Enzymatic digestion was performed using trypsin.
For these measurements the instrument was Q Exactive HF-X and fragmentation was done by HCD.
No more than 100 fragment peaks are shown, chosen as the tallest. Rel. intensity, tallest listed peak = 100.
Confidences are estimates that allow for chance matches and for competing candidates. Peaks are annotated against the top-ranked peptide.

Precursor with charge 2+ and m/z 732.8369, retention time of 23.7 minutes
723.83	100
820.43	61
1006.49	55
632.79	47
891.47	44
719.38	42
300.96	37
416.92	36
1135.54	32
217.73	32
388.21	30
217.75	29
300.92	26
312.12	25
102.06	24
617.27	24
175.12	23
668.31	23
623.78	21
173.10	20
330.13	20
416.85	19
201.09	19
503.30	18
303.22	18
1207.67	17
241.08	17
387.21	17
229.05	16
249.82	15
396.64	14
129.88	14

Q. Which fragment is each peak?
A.
ion	m/z
y1	175.12
y2	303.22
y4	503.30
y6	719.38
y7	820.43
y8	891.47
y9	1006.49
y10	1135.54
y11(2+)	632.79
y12(2+)	668.31
b2	201.09
b3	330.13
y11-H2O(2+)	623.78
b3-H2O	312.12
a1	102.06
a2	173.10
precursor-H2O(2+)	723.83

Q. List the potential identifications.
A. EAEEDATSEAEKR
Assignment confidence: 0.99

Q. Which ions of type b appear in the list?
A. b2 and b3.